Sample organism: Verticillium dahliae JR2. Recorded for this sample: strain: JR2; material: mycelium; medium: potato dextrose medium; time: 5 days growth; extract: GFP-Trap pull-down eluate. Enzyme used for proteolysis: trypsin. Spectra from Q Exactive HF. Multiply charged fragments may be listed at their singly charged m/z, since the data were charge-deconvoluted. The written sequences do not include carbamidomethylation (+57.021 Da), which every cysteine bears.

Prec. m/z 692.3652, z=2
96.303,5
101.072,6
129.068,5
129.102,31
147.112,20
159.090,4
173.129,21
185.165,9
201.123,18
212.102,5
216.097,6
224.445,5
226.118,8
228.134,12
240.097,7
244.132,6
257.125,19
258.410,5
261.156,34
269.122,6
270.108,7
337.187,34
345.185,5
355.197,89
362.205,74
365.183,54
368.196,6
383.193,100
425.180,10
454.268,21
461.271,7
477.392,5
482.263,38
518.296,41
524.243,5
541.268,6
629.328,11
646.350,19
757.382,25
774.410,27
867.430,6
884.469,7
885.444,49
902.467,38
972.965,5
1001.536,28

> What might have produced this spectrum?
(pyro)-QASLVQQQGVTNK
Certainty: firm

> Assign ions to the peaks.
immonium Q: 101.072
y1-18: 129.102
y1: 147.112
int(SL-28): 173.129
int(SL): 201.123
int(TN): 216.097
int(VQ): 228.134
y2-17: 244.132
int(QQ): 257.125
y2: 261.156
b3: 270.108
a4: 355.197
y3: 362.205
b4-18: 365.183
b4: 383.193
a5: 454.268
y4: 461.271
b5: 482.263
y5: 518.296
y6-17: 629.328
y6: 646.350
y7-17: 757.382
y7: 774.410
y8-17: 885.444
y8: 902.467
y9: 1001.536

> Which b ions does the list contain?
b3, b4 and b5.

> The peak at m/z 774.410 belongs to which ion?
m/z 774.410 is due to y7, that is, the last 7 residues (QQGVTNK), charge 1+.